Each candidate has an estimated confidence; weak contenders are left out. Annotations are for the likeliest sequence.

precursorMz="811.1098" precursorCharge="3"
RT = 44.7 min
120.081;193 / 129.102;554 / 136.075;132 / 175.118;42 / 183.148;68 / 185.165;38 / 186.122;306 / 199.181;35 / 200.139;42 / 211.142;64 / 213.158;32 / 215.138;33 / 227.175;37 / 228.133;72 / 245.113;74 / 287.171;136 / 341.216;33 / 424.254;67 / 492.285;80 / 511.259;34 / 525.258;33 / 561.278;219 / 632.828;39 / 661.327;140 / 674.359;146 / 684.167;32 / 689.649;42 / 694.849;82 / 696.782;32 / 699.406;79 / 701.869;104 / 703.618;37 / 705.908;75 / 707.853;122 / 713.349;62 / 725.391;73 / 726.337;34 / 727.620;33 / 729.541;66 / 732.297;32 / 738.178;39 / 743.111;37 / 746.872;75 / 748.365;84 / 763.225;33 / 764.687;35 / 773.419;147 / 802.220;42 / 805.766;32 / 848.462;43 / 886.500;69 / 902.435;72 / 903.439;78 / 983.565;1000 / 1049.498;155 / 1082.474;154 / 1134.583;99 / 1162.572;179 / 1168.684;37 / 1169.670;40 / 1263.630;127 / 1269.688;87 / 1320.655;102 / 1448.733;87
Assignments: 175.12 -> y1, 561.28 -> y6, 674.36 -> y7, 773.42 -> y8, 886.50 -> y9, 983.57 -> y10, 492.29 -> y10++, 1168.68 -> y12, 661.33 -> b5, 748.37 -> b6, 902.44 -> b8, 1049.50 -> b9, 525.26 -> b9++, 1162.57 -> b10, 1263.63 -> b11, 1320.66 -> b12, 1448.73 -> b13, 1134.58 -> a10, 183.15 -> internal-PL-CO, 185.17 -> internal-LV-CO, 186.12 -> internal-GK, 211.14 -> internal-PL, 213.16 -> internal-LV, 215.14 -> internal-IT, 228.13 -> internal-LGG, 287.17 -> internal-TGK, 120.08 -> F immonium, 903.44 -> b8 13C
Likeliest peptide: LREFDSPGFITGKPLVLGGSQGR, probability 0.99
Calculated mass: 2430.3019 Da | Taxon: Bacillus subtilis | Order not fixed by the main ion series: L1-D5, P7-G8, G18-G22

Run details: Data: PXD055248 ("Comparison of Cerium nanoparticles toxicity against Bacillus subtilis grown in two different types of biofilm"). Biological source: Bacillus subtilis. The study compares the proteome of Bacillus subtilis grown in two biofilm modes, pellicle biofilm and swarming, and the bacterial response to cerium oxide and SiO2 nanoparticles at high and low concentrations in each mode. Shotgun proteomics was used to find differences linked to growth mode, such as sporulation, and to nanoparticle exposure, such as iron homeostasis. Conditions of this sample: strain: NCIB3610. Digestion protease: trypsin. The measurements were made on Q Exactive.